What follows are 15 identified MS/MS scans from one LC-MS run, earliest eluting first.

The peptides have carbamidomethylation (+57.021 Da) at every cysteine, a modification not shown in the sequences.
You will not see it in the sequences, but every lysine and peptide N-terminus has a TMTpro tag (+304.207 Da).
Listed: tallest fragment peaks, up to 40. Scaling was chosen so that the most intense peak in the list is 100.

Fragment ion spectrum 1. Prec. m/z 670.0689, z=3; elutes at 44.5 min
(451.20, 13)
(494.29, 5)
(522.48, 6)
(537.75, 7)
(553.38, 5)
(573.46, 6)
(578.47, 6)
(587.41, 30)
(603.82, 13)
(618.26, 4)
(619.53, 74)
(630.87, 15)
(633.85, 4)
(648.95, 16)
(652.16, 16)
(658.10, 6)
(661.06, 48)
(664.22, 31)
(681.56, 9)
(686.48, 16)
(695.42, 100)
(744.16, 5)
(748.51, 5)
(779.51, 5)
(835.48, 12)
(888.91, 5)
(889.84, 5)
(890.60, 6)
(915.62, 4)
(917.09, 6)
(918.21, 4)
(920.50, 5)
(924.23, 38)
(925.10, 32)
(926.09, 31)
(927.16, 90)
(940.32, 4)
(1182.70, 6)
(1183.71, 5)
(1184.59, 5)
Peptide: KYSSVSEPAK
Assignment confidence: 0.99
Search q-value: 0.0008 | Measured neutral mass: 2007.185 Da
Identified fragments:
695.42	b7²⁺
619.53	y3
664.22	precursor-H2O³⁺
587.41	b5²⁺
686.48	b7-H2O²⁺
630.87	b6²⁺
451.20	y1 or b2²⁺
835.48	y5
578.47	b5-H2O²⁺
522.48	y2
779.51	b9²⁺
748.51	y4
744.16	b8²⁺

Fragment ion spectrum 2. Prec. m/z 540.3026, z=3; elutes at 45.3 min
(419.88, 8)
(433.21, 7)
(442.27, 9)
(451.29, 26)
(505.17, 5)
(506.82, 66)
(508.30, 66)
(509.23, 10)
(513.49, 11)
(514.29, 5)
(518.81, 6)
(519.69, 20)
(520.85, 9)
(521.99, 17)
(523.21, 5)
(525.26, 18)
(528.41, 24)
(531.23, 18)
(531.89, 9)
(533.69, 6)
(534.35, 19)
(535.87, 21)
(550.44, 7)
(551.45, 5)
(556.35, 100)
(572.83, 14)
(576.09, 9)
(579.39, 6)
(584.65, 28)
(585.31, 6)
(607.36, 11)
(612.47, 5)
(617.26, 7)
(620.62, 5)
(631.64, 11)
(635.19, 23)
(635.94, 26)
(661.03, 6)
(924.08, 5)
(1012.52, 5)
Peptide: YEGASAEVGK
Assignment confidence: 0.90
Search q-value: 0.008 | Measured neutral mass: 1617.886 Da
Identified fragments:
556.35	b8²⁺
506.82	b7²⁺
508.30	y2
584.65	b9²⁺
451.29	y1
534.35	precursor-H2O³⁺
607.36	y3
509.23	y2 isotope
576.09	y9²⁺ or b9-H2O²⁺
442.27	b6²⁺
579.39	b2-H2O
1012.52	b7

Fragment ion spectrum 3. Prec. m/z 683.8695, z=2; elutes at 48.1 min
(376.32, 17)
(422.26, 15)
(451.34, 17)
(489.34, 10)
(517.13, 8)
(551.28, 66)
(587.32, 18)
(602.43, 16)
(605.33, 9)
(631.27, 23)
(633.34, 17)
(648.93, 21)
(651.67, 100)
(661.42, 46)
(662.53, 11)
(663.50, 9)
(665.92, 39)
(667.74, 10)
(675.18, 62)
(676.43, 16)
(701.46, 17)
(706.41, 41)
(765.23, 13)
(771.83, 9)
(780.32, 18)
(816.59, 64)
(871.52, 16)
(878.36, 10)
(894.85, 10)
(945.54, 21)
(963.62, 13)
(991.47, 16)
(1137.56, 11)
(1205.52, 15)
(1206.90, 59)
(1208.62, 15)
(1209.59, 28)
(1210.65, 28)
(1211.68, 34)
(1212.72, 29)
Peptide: ALIVDESCR
Assignment confidence: 0.99
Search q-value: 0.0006 | Measured neutral mass: 1365.724 Da
Identified fragments:
551.28	y4
816.59	b5
675.18	precursor-H2O²⁺
945.54	b6
376.32	b1
701.46	b4
602.43	b3
991.47	y8
422.26	y3
765.23	y6
489.34	b2
878.36	y7

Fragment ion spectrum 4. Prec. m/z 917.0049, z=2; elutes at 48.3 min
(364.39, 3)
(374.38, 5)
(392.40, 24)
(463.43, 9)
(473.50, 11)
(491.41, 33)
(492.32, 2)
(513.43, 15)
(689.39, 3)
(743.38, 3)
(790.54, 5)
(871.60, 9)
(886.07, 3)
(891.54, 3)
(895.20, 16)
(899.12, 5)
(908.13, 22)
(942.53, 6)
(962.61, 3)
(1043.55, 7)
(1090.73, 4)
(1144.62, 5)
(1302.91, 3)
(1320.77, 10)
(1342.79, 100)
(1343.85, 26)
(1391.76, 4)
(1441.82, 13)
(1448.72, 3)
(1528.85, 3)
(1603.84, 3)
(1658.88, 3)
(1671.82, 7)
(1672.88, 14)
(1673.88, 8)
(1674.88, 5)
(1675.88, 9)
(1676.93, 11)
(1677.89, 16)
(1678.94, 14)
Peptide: SVPTTTAGATEAGPLR
Assignment confidence: 0.99
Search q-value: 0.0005 | Measured neutral mass: 1831.995 Da
Identified fragments:
1342.79	y14
491.41	b2
1343.85	y14 isotope
392.40	b1
908.13	precursor-H2O²⁺
513.43	y5
1441.82	y15
473.50	b2-H2O
1320.77	b11
463.43	a2
871.60	y9
1043.55	y11
942.53	y10
1144.62	y12
790.54	b5
1391.76	b12
1090.73	b9
364.39	a1
962.61	b7
891.54	b6
689.39	b4
1528.85	b14-NH3
743.38	y7
1448.72	b13
1658.88	b15
492.32	b2 isotope

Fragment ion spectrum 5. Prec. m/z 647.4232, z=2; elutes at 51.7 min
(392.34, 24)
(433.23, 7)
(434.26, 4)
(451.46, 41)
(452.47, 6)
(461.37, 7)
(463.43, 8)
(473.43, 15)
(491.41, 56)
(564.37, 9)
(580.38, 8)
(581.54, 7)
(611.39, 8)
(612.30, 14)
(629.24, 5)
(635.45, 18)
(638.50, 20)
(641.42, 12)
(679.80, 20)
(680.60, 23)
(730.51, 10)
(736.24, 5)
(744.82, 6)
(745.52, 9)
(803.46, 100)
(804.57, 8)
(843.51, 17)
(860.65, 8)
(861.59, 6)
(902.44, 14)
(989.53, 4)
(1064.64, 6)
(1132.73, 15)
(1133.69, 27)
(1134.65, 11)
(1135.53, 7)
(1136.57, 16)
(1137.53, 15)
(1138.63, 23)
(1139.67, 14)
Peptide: SVPAALK
Assignment confidence: 0.98
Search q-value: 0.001 | Measured neutral mass: 1292.832 Da
Identified fragments:
803.46	y5
491.41	b2
451.46	y1
392.34	b1
638.50	precursor-H2O²⁺
635.45	y3
843.51	b6
473.43	b2-H2O
902.44	y6
641.42	b4-H2O
730.51	b5
564.37	y2
804.57	y5 isotope
463.43	a2
433.23	y1-H2O
452.47	y1 isotope

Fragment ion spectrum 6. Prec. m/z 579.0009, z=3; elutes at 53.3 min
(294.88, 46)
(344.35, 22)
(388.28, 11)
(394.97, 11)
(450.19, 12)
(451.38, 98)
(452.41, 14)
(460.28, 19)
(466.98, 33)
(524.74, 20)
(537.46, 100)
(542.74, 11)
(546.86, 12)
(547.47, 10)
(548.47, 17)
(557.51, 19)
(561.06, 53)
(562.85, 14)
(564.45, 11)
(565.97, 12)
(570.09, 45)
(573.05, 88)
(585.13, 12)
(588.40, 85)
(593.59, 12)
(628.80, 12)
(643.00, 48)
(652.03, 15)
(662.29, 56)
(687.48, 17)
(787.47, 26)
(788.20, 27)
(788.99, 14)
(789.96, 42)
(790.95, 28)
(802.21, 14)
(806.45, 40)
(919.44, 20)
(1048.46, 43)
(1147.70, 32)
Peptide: ELDSGLEVHK
Assignment confidence: 0.99
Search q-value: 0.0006 | Measured neutral mass: 1733.981 Da
Identified fragments:
537.46	y7²⁺
451.38	y1
573.05	precursor-H2O³⁺
588.40	y2
662.29	b3
643.00	b9²⁺
294.88	y2²⁺
1048.46	b7
806.45	b5
1147.70	b8
344.35	y3²⁺
919.44	b6
524.74	b7²⁺
460.28	b6²⁺
687.48	y3
452.41	y1 isotope
394.97	b5-H2O²⁺
547.47	b2

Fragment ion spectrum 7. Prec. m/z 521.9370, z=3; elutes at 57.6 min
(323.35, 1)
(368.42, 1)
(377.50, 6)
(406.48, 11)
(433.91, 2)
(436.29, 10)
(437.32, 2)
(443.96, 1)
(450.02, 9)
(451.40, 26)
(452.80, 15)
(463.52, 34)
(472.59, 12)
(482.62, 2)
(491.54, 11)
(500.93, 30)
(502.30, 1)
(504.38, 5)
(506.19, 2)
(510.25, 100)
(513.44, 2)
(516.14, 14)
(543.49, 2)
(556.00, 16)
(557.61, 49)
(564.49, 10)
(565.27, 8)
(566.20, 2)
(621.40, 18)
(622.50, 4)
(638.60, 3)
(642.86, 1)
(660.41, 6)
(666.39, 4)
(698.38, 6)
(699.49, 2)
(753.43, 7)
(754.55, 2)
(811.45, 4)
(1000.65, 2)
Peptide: TEYISTEFNR
Assignment confidence: 0.90
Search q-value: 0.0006 | Measured neutral mass: 1562.789 Da
Identified fragments:
556.00	b7-H2O²⁺
516.14	precursor-H2O³⁺
491.54	b6-H2O²⁺
406.48	b4²⁺ or b1
436.29	y3
450.02	b5²⁺
753.43	y6
377.50	y6²⁺
698.38	b3
666.39	y5
811.45	b4
638.60	b8²⁺
437.32	y3 isotope
699.49	b3 isotope
754.55	y6 isotope

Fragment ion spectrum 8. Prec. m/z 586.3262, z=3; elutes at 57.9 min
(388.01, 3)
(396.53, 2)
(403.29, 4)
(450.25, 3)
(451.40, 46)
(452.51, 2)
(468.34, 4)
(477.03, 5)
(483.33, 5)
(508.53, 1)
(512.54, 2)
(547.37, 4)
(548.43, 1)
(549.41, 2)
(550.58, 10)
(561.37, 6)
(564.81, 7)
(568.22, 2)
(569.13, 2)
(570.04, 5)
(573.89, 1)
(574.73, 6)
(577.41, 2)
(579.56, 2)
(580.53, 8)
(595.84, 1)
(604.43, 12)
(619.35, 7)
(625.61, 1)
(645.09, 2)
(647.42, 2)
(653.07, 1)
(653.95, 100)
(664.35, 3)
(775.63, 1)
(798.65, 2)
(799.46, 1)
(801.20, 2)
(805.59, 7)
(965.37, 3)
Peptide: GSAVWCQNVK
Assignment confidence: 0.99
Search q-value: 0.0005 | Measured neutral mass: 1755.957 Da
Identified fragments:
653.95	b9²⁺
451.40	y1
604.43	b8²⁺
550.58	y2
580.53	precursor-H2O³⁺
805.59	b5
483.33	b6²⁺
570.04	y6²⁺
477.03	y5²⁺
547.37	b7²⁺
403.29	b5²⁺
664.35	y3
965.37	b6
452.51	y1 isotope

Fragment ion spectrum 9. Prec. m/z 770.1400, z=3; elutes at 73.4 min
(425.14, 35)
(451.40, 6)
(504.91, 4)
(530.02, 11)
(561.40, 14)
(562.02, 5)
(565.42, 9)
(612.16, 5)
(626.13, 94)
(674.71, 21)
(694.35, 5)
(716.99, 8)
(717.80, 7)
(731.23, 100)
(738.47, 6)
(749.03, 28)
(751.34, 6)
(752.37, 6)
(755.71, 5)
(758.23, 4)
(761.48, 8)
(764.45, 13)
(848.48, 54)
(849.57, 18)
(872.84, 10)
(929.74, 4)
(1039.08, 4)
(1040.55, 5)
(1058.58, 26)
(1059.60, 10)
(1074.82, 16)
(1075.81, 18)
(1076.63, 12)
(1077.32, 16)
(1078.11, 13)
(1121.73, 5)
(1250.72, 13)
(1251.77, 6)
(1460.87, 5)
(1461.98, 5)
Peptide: KITGIEPLPGENK
Assignment confidence: 0.99
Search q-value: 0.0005 | Measured neutral mass: 2307.398 Da
Identified fragments:
731.23	b8²⁺
626.13	b6²⁺
848.48	y5
425.14	y5²⁺
1058.58	y7
674.71	b7²⁺
849.57	y5 isotope
561.40	b5²⁺
1250.72	b6
764.45	precursor-H2O³⁺
530.02	y7²⁺
1059.60	y7 isotope
872.84	b11²⁺
565.42	y2
1251.77	b6 isotope
751.34	y4
451.40	y1
1460.87	b8
1461.98	b8 isotope
1040.55	y7-H2O
694.35	y3
1121.73	b5
504.91	b4²⁺
929.74	b12²⁺

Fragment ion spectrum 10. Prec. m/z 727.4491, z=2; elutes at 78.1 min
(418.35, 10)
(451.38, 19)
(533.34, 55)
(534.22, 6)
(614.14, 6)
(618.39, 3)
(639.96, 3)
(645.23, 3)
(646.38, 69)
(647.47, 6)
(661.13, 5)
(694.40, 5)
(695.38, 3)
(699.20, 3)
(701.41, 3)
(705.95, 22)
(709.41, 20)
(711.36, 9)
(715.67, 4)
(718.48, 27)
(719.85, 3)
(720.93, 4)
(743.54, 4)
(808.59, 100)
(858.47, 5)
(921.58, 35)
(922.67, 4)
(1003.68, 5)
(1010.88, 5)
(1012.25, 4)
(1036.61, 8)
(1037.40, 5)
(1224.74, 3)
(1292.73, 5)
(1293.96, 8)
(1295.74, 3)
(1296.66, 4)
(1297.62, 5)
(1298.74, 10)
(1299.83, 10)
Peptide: LDLPPYK
Assignment confidence: 0.99
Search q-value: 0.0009 | Measured neutral mass: 1452.884 Da
Identified fragments:
808.59	y4
646.38	b3
533.34	b2
921.58	y5
718.48	precursor-H2O²⁺
451.38	y1
418.35	b1
711.36	y3
1036.61	y6
647.47	b3 isotope
534.22	b2 isotope
694.40	y3-NH3
1003.68	b6
743.54	b4
922.67	y5 isotope
618.39	a3
695.38	y3-NH3 isotope

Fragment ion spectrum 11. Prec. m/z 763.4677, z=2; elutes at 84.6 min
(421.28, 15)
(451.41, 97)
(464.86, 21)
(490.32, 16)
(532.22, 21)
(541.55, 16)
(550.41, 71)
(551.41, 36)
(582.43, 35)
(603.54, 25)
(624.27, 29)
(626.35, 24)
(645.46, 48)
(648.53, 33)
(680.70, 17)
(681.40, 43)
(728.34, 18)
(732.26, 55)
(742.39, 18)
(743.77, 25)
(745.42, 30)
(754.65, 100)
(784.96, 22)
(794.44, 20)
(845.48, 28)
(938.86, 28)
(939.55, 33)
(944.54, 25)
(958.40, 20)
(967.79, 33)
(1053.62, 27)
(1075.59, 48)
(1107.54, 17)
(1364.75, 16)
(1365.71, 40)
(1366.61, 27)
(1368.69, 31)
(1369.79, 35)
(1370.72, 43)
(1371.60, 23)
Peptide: NALEIVMK
Assignment confidence: 0.99
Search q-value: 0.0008 | Measured neutral mass: 1524.921 Da
Identified fragments:
754.65	precursor-H2O²⁺
451.41	y1
732.26	b4
1075.59	b7
681.40	y3
582.43	y2
845.48	b5
944.54	b6
603.54	b3
794.44	y4
1107.54	y7
490.32	b2

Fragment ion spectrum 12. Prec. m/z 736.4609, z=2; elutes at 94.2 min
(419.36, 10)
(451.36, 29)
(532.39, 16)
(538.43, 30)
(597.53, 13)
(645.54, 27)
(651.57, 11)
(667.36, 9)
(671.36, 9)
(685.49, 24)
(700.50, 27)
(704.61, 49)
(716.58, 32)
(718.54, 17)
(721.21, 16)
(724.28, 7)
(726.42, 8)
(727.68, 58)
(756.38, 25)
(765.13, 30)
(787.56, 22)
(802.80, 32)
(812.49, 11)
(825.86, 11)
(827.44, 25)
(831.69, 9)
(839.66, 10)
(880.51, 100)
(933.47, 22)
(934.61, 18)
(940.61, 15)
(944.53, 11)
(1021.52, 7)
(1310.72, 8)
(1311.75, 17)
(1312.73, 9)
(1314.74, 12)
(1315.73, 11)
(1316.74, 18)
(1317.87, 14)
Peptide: NLLAAFSK
Assignment confidence: 0.99
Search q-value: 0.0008 | Measured neutral mass: 1470.907 Da
Identified fragments:
727.68	precursor-H2O²⁺
716.58	b4
538.43	y2
451.36	y1
645.54	b3
827.44	y5
756.38	y4
685.49	y3
787.56	b5
532.39	b2
940.61	y6
419.36	b1
1021.52	b7

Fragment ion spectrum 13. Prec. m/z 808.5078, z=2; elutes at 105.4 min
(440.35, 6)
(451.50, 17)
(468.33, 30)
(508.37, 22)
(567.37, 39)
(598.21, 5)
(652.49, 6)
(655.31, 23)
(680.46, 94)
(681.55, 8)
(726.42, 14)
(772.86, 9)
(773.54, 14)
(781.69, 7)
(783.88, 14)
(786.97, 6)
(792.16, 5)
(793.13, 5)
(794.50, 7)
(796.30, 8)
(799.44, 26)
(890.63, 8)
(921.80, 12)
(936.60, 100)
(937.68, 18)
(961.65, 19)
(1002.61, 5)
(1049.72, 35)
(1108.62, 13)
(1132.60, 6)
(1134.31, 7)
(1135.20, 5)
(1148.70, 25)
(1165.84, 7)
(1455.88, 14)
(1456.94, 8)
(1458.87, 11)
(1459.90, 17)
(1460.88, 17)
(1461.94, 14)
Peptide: YVLPLAFGK
Assignment confidence: 0.99
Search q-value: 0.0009 | Measured neutral mass: 1615.001 Da
Identified fragments:
936.60	y6
680.46	b3
567.37	b2
1049.72	y7
468.33	b1
799.44	precursor-H2O²⁺
1148.70	y8
655.31	y3
508.37	y2
961.65	b6
937.68	y6 isotope
451.50	y1
726.42	y4
1108.62	b7
681.55	b3 isotope
890.63	b5
1165.84	b8
440.35	a1
652.49	a3

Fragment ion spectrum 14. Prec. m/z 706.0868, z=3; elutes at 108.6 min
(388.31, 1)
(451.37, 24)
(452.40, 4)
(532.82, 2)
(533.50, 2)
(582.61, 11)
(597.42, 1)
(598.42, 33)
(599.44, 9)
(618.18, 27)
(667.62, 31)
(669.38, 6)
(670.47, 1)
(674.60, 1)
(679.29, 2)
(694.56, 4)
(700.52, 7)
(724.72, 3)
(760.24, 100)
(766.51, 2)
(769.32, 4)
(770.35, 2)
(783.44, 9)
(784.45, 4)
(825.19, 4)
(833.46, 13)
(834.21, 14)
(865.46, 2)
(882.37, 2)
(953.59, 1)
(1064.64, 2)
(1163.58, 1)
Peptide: M(ox)FGIPVVVAVNAFK
Assignment confidence: 0.99
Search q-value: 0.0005 | Measured neutral mass: 2115.239 Da
Identified fragments:
760.24	b12²⁺
598.42	y2
667.62	b10²⁺
618.18	b9²⁺
451.37	y1
833.46	b13²⁺ or y13²⁺
582.61	b8²⁺
783.44	y4
669.38	y3
769.32	b4
784.45	y4 isotope
724.72	b11²⁺
532.82	b7²⁺
766.51	y4-NH3
770.35	b4 isotope
1064.64	b7
670.47	y3 isotope

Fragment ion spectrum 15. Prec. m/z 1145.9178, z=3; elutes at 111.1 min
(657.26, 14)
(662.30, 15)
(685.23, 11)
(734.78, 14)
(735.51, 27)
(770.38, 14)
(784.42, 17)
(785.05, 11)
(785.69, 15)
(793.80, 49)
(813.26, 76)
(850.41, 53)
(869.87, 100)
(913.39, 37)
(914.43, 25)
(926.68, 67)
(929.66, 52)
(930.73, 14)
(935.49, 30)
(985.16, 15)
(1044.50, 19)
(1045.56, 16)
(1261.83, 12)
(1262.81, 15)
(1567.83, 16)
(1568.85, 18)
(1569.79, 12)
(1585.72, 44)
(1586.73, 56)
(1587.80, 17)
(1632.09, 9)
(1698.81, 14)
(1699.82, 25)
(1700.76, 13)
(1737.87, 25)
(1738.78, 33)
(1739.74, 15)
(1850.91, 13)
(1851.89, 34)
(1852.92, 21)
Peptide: VSFFQPDDEVVGILPLDSEDPGLCEVVR
Assignment confidence: 0.90
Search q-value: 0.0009 | Measured neutral mass: 3434.732 Da
Identified fragments:
850.41	y15²⁺
929.66	y8
793.80	y14²⁺
1585.72	y14
913.39	b5
1851.89	y17-NH3
1738.78	b13 isotope
914.43	b5 isotope
1737.87	b13
1852.92	y17-NH3 isotope
1044.50	y9
784.42	y14-H2O²⁺ or b11²⁺
1567.83	b11
662.30	y5
930.73	y8 isotope
1698.81	y15
1850.91	b14

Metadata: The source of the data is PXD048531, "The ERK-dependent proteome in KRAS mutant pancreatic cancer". Material from Homo sapiens was analysed. The study maps ERK-dependent protein and phosphosite changes in KRAS mutant pancreatic cancer cell lines treated with the selective ERK1/2 inhibitor SCH772984 or DMSO for 1 and 24 h. Each cell line forms one TMTpro 16-plex set (quadruplicates per condition and time), fractionated by high-pH reversed phase and analysed for global proteome and Fe-NTA/TiO2-enriched phosphoproteome. Recorded for this sample: material: cultured cells; health: pancreatic ductal adenocarcinoma (KRAS mutant); extract: total peptides (global proteome); multiplexed conditions: SCH772984 1 uM vs vehicle (DMSO), 1 h and 24 h; fraction: 15. The peptides come from proteins digested with trypsin. The fragmentation method was CID, and the measurements were made on Orbitrap Fusion Lumos. Fragments were measured at unit resolution, so match them within 0.5 m/z.